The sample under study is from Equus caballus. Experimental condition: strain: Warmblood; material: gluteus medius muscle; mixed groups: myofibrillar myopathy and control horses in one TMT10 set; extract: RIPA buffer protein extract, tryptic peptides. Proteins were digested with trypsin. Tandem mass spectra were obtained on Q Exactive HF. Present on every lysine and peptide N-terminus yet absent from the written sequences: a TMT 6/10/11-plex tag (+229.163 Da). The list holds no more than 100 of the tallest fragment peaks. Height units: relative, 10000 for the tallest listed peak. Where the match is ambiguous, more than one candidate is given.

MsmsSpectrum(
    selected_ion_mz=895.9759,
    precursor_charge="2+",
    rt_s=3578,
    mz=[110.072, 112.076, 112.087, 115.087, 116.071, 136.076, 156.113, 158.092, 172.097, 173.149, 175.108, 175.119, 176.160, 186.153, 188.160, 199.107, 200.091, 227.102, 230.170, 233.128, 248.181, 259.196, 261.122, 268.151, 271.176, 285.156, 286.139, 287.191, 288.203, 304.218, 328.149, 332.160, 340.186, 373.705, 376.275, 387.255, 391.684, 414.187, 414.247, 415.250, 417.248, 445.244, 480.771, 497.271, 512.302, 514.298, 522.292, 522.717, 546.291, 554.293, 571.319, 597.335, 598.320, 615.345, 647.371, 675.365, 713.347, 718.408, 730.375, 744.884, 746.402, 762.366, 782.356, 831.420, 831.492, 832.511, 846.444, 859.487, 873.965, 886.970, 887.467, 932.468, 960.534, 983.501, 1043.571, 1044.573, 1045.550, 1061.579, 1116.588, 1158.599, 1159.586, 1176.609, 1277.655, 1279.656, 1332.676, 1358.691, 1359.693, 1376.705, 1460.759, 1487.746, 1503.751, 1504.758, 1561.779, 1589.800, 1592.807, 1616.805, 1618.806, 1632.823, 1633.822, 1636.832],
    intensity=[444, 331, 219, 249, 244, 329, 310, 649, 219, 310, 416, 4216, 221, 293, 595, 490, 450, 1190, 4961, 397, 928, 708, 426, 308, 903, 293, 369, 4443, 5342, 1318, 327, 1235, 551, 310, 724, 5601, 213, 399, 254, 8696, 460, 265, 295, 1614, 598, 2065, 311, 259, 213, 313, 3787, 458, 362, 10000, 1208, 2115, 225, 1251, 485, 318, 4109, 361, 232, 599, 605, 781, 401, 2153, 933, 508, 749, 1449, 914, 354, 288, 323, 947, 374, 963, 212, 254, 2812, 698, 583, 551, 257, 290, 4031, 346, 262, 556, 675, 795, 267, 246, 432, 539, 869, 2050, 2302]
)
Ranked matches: {"GQPYAITTDTPELR": "secure, 99%"}
Modifications: only the fixed ones; Bonds covered: 13 of 13; Measured neutral mass: 1789.937 Da; Residues whose order the peaks leave open: none
Peak annotations: 175.119 -> y1; 288.203 -> y2; 417.248 -> y3; 514.298 -> y4; 615.345 -> y5; 730.375 -> y6; 831.420 -> y7; 932.468 -> y8; 1045.550 -> y9; 1116.588 -> y10; 1279.656 -> y11; 1376.705 -> y12; 1504.758 -> y13; 287.191 -> b1; 415.250 -> b2; 512.302 -> b3; 675.365 -> b4; 746.402 -> b5; 859.487 -> b6; 960.534 -> b7; 1061.579 -> b8; 1176.609 -> b9; 1277.655 -> b10; 1503.751 -> b12; 158.092 -> y1-NH3; 271.176 -> y2-NH3; 497.271 -> y4-NH3; 597.335 -> y5-H2O; 598.320 -> y5-NH3; 713.347 -> y6-NH3; 1358.691 -> y12-H2O; 1487.746 -> y13-NH3; 1043.571 -> b8-H2O; 1158.599 -> b9-H2O; 1159.586 -> b9-NH3; 259.196 -> a1; 387.255 -> a2; 647.371 -> a4; 718.408 -> a5; 831.492 -> a6; 886.970 -> parent-H2O^2; 887.467 -> parent-NH3^2; 199.107 -> internal TP; 227.102 -> internal PE; 233.128 -> internal PY-CO; 261.122 -> internal PY; 328.149 -> internal TPE; 332.160 -> internal PYA; 340.186 -> internal PEL; 445.244 -> internal PYAI; 546.291 -> internal PYAIT; 112.087 -> R-NH3 immonium; 136.076 -> Y immonium; 230.170 -> cleaved tag; 1044.573 -> b8-H2O M+1; 1359.693 -> y12-H2O M+1